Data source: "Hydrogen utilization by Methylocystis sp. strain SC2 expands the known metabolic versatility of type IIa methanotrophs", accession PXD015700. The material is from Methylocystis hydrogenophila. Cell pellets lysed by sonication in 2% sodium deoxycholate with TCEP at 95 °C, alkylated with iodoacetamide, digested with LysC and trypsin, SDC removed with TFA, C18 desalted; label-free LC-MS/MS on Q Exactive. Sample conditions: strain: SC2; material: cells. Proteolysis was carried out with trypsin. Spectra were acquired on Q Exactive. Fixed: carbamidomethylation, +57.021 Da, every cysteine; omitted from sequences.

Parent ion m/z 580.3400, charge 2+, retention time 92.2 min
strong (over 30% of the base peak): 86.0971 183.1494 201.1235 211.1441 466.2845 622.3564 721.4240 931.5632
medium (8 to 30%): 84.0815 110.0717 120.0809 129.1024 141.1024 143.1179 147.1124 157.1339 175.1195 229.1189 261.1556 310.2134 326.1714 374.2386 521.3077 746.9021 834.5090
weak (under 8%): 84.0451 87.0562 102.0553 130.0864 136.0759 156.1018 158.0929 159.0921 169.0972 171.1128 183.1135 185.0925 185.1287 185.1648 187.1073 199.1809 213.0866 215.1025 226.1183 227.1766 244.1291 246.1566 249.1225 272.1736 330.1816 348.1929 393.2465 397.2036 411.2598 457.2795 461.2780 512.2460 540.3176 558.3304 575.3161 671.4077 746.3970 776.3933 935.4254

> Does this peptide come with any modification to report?
No, none to report.

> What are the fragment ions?
84.0815: immonium K-NH3; 86.0971: immonium L/I; 87.0562: immonium N; 120.0809: immonium F; 129.1024: y1-H2O; 130.0864: y1-NH3; 147.1124: y1; 183.1494: int. IP-CO; 201.1235: a2; 211.1441: int. IP; 229.1189: b2; 244.1291: y2-NH3; 249.1225: int. TF; 261.1556: y2; 310.2134: int. PIV; 326.1714: b3; 330.1816: int. VTF-H2O; 348.1929: int. VTF; 374.2386: y3; 411.2598: int. PIVT; 457.2795: y8-H2O 2+; 461.2780: int. IVTF; 466.2845: y8 2+; 521.3077: y4; 558.3304: int. PIVTF; 622.3564: y5; 721.4240: y6; 834.5090: y7; 931.5632: y8

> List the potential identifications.
DIPIVTFINK
ID confidence: 0.99
Other candidates: n/a